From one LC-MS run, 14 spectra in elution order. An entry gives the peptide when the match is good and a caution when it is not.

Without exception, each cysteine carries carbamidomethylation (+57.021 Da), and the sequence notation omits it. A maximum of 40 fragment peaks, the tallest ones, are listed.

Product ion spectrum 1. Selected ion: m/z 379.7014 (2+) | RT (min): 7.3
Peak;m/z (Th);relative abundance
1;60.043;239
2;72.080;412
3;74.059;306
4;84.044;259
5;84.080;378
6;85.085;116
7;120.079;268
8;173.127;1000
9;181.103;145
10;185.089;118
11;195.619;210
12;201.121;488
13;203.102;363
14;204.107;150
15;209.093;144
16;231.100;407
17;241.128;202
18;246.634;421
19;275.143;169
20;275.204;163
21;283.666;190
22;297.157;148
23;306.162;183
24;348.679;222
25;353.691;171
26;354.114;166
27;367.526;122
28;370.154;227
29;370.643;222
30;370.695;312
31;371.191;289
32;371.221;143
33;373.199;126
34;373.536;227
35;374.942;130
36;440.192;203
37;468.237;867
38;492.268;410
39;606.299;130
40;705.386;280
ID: no confident match

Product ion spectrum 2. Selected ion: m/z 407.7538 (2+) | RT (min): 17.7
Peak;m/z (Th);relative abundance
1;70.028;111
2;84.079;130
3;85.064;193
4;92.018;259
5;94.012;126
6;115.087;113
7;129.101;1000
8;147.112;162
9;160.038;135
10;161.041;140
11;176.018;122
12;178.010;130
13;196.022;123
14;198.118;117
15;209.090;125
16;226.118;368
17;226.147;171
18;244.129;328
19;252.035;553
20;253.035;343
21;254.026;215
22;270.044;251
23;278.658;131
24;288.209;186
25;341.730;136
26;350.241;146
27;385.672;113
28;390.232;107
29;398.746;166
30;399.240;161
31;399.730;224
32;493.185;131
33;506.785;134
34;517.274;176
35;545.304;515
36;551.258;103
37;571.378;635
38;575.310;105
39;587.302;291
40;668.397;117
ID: KDLTPIK (70%)
Marked peaks: y1-H2O 129.10; y1 147.11; b2-H2O 226.12; b2 244.13; p-H2O++ 398.75; p-NH3++ 399.24; y5 571.38; b6 668.40

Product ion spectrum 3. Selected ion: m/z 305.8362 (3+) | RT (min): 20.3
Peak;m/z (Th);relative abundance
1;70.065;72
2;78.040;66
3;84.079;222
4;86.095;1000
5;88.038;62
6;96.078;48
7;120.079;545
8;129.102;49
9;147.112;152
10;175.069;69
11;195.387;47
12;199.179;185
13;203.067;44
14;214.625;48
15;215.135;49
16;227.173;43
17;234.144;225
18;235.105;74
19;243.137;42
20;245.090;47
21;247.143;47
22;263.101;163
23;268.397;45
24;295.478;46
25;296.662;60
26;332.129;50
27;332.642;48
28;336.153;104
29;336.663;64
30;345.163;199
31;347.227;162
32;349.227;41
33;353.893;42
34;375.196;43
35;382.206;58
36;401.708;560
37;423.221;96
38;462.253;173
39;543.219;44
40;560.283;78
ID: not identified

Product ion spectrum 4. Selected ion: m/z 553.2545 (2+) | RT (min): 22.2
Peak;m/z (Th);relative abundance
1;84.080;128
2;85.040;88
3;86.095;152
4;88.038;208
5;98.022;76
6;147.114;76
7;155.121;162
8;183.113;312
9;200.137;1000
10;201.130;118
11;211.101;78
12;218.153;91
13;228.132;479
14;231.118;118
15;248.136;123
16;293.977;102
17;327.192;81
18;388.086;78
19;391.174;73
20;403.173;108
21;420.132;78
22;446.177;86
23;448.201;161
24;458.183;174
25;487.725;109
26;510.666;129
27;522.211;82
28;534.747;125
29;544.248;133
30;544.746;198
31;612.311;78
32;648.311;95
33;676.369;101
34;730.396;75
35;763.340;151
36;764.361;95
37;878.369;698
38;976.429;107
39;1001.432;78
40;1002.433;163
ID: NLDDSIGDEK (85%)
Chemical formula: C44H72N12O21
From protein: Polyadenylate-binding protein (L484_002253, W9SEC5)
Marked peaks: immonium K-NH3 84.08; immonium L/I 86.10; immonium D 88.04; y1 147.11; a2 200.14; b2 228.13; y3 391.17; y4 448.20; b4 458.18; p-H2O++ 544.25; y6 648.31; y7 763.34; y8 878.37

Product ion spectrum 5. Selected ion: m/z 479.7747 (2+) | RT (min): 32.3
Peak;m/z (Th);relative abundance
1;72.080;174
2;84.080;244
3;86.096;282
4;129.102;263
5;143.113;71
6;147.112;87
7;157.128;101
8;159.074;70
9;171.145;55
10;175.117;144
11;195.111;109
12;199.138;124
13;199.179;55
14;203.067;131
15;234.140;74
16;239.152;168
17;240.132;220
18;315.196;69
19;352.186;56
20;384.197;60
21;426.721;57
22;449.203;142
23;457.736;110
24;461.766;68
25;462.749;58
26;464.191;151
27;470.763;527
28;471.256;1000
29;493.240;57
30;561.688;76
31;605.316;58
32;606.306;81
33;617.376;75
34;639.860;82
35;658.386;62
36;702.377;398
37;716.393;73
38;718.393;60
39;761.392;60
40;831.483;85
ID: unknown

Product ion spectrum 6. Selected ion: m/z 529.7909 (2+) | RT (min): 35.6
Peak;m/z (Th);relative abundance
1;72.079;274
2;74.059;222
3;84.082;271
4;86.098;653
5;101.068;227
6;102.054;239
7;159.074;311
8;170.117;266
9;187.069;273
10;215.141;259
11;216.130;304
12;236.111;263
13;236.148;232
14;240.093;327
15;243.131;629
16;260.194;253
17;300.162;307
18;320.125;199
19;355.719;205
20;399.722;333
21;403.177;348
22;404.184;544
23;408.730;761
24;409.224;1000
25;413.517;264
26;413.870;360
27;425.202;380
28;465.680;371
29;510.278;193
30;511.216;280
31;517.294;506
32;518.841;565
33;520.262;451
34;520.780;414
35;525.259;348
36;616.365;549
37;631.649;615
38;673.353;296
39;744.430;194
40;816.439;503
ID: not identified

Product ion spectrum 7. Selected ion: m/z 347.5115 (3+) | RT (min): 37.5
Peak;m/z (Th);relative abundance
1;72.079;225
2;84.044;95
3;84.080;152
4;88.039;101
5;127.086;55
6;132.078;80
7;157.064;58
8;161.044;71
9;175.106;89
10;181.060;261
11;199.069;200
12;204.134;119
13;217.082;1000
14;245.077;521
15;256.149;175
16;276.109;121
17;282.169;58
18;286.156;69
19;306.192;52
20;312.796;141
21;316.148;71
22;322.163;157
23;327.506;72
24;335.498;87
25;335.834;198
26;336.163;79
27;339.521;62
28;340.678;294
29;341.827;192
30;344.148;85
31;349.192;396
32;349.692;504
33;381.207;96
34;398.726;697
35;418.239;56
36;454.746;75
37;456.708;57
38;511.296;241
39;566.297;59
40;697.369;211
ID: DEVWGHLGK (90%)
Chemical formula: C47H69N13O14
From protein: Protein decapping 5 (L484_022940, W9QTF9)
Marked peaks: immonium V 72.08; immonium E-H2O 84.04; immonium K-NH3 84.08; a1 88.04; y2 204.13; a2 217.08; b2 245.08; y5++ 256.15; int(VW) 286.16; a3 316.15; y6-NH3++ 340.68; b3 344.15; y6++ 349.19; y7++ 398.73; y5 511.30; y6 697.37

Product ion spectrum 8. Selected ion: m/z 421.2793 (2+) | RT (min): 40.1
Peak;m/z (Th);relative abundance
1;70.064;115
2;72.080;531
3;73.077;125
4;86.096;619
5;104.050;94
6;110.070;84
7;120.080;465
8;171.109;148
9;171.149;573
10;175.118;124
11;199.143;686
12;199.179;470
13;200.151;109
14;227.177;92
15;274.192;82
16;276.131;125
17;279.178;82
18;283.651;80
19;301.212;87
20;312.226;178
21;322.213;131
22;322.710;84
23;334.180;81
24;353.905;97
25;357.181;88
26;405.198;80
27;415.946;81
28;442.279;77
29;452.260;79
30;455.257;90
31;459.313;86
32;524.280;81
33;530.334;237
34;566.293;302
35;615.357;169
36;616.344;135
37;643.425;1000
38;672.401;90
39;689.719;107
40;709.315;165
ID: unknown

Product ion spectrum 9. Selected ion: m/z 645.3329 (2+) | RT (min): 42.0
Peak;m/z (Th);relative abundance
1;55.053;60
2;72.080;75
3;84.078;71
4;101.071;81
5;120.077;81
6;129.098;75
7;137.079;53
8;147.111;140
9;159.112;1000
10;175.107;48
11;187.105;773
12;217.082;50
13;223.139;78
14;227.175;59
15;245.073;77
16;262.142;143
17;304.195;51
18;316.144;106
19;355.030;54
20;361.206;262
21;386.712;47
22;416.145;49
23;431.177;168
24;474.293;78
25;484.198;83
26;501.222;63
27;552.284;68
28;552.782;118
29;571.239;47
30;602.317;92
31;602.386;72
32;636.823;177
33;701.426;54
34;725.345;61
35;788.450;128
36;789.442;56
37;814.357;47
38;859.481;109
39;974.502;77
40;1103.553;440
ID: SVEDASNLIVDK (99%)
Chemical formula: C54H92N14O22
From protein: Protein disulfide-isomerase (L484_013361, W9R743)
Marked peaks: immonium V 72.08; y1 147.11; a2 159.11; b2 187.11; int(ED-CO) 217.08; int(LI) 227.18; int(ED) 245.07; y2 262.14; b3 316.14; y3 361.21; b4 431.18; y4 474.29; b5-H2O 484.20; y10++ 552.28; b6-H2O 571.24; p-NH3++ 636.82; y6 701.43; y7 788.45; y8 859.48; y9 974.50; y10 1103.55

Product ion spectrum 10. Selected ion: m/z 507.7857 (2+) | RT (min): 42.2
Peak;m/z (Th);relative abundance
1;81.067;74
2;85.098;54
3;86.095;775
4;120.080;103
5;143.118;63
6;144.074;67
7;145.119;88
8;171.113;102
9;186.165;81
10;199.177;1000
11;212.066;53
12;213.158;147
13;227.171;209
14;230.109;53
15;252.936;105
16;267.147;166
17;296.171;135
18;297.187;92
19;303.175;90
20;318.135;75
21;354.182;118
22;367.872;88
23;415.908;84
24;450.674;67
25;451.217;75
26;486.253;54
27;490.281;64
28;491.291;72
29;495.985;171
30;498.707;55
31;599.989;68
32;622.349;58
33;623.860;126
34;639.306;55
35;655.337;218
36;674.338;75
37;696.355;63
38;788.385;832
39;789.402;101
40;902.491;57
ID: LIGGDLDGVR (60%)
Marked peaks: immonium L/I 86.10; int(IG-CO) 143.12; int(IG) 171.11; a2 199.18; b2 227.17; y6 674.34; y8 788.39

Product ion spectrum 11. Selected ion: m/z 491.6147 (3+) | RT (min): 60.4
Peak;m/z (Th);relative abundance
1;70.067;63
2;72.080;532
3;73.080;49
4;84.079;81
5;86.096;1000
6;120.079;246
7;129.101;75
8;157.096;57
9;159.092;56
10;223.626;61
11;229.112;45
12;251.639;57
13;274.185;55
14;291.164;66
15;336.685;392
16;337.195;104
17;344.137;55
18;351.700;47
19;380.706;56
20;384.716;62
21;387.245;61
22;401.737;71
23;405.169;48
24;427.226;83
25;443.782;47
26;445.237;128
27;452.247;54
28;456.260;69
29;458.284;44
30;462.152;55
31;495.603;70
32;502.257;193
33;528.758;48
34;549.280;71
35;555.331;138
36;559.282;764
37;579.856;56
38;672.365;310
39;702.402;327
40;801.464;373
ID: not identified

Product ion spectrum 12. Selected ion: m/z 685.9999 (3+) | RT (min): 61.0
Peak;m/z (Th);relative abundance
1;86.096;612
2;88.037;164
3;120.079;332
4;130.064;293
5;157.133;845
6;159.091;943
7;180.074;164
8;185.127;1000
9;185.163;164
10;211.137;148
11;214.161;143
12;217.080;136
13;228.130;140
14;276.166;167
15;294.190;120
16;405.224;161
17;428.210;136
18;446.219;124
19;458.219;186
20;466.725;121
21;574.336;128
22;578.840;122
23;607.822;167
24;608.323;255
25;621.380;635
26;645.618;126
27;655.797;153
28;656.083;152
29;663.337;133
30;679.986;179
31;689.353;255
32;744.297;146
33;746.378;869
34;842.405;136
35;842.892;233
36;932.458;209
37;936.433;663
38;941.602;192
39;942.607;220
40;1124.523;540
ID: AITSTDKFEMWGDGLQTR (90%)
Chemical formula: C89H138N24O30S
From protein: Mediator of RNA polymerase II transcription subunit 14 (L484_024576, W9RI64)
Marked peaks: immonium L/I 86.10; immonium F 120.08; a2 157.13; immonium W 159.09; b2 185.13; int(TD) 217.08; y2 276.17; y8-NH3++ 458.22; y8++ 466.73; y5 574.34; b11++ 655.80; p-H2O+++ 679.99; y6 689.35; y7 746.38; y14++ 842.41; y8 932.46; y16++ 936.43; b10 1124.52

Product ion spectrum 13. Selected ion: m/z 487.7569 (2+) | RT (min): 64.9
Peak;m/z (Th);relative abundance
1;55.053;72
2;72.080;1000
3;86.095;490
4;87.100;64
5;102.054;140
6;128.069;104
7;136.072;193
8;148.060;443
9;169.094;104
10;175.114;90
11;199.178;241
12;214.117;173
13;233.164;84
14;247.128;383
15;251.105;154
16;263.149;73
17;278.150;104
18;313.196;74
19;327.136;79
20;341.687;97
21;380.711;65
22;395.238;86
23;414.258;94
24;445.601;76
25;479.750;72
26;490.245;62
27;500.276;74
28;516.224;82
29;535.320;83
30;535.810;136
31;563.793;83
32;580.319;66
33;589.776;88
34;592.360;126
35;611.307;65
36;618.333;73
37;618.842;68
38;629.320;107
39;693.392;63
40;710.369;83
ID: ESDLLAVVE (90%)
Chemical formula: C42H71N9O17
From protein: 10 kDa chaperonin (L484_008030, W9QU16)
Marked peaks: immonium V 72.08; immonium L/I 86.10; immonium L/I isotope 87.10; a1 102.05; y1 148.06; y2 247.13; b6-H2O 611.31; b6 629.32; b7-H2O 710.37

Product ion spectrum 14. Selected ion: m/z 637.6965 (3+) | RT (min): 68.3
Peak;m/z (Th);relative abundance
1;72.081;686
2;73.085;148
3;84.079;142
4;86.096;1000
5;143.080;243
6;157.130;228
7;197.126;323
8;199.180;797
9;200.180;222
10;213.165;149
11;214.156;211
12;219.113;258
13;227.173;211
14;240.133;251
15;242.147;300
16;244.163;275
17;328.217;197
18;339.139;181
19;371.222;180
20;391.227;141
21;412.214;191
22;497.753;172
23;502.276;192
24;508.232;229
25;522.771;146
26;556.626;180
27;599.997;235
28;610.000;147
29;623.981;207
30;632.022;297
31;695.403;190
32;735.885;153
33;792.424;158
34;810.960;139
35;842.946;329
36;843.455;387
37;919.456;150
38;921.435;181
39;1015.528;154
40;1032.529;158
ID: LLTISNHVSNILVM[Oxidation]VNK (60%)
Marked peaks: immonium V 72.08; immonium V isotope 73.09; immonium K-NH3 84.08; immonium L/I 86.10; a2 199.18; b2 227.17; b3 328.22; int(SNH) 339.14; y16+++ 600.00; y13++ 735.89; y14++ 792.42; y15++ 842.95; y15++ isotope 843.46

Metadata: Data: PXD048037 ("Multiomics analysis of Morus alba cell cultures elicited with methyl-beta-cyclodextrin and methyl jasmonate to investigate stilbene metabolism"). This one is from Morus alba. Conditions of this sample: material: suspension culture cells; extract: total protein, phenol extraction, tryptic digest. For digestion, trypsin was used. Instrument used: 6550 iFunnel Q-TOF LC/MS. Fragmentation used: CID.